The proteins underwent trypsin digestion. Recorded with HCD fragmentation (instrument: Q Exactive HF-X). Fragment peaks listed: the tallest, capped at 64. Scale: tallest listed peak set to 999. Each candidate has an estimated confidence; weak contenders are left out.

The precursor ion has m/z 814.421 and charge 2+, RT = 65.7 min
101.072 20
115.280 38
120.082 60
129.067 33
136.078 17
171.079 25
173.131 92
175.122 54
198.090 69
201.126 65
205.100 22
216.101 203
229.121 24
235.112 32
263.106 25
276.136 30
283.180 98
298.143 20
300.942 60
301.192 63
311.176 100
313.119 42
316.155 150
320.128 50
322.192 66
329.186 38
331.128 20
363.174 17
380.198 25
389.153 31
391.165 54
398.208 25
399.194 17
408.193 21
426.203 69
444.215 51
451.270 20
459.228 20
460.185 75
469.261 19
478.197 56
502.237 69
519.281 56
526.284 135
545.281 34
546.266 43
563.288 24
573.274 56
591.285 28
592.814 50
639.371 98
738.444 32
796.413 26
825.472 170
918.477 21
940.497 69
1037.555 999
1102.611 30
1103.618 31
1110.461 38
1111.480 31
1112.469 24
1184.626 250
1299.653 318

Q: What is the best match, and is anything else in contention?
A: GASIDFPDSVIGFFR (confident)

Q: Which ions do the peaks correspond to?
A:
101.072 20 a2
115.280 38 ?
120.082 60 imm. F
129.067 33 b2
136.078 17 ?
171.079 25 ?
173.131 92 SI-28 internal
175.122 54 y1
198.090 69 b3-18
201.126 65 SI internal
205.100 22 GF internal
216.101 203 b3
229.121 24 ID internal
235.112 32 DF-28 internal
263.106 25 DF internal
276.136 30 ?
283.180 98 ?
298.143 20 SID-18 internal
300.942 60 ?
301.192 63 a4
311.176 100 b4-18
313.119 42 ?
316.155 150 SID internal
320.128 50 ?
322.192 66 y2
329.186 38 b4
331.128 20 ?
363.174 17 ?
380.198 25 ?
389.153 31 ?
391.165 54 ?
398.208 25 ?
399.194 17 PDSV internal
408.193 21 ?
426.203 69 b5-18
444.215 51 b5
451.270 20 ?
459.228 20 ?
460.185 75 ?
469.261 19 y3
478.197 56 ?
502.237 69 ?
519.281 56 y9(2+)
526.284 135 y4
545.281 34 ?
546.266 43 ?
563.288 24 a6
573.274 56 b6-18
591.285 28 b6
592.814 50 y10(2+)
639.371 98 y5
738.444 32 y6
796.413 26 ?
825.472 170 y7
918.477 21 ?
940.497 69 y8
1037.555 999 y9
1102.611 30 ?
1103.618 31 ?
1110.461 38 ?
1111.480 31 ?
1112.469 24 ?
1184.626 250 y10
1299.653 318 y11

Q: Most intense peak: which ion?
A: What appears at m/z 1037.555 is y9, namely the last 9 residues (PDSVIGFFR), charge 1+.

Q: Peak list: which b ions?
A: b2, b3, b4, b5 and b6.

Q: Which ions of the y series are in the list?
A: y1, y2, y3, y4, y5, y6, y7, y8, y9, y10 and y11.

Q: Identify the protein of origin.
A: Pyruvate carboxylase (RAK27_16805, A0AAW9K6R5, Carnobacterium maltaromaticum), residues 898 to 912.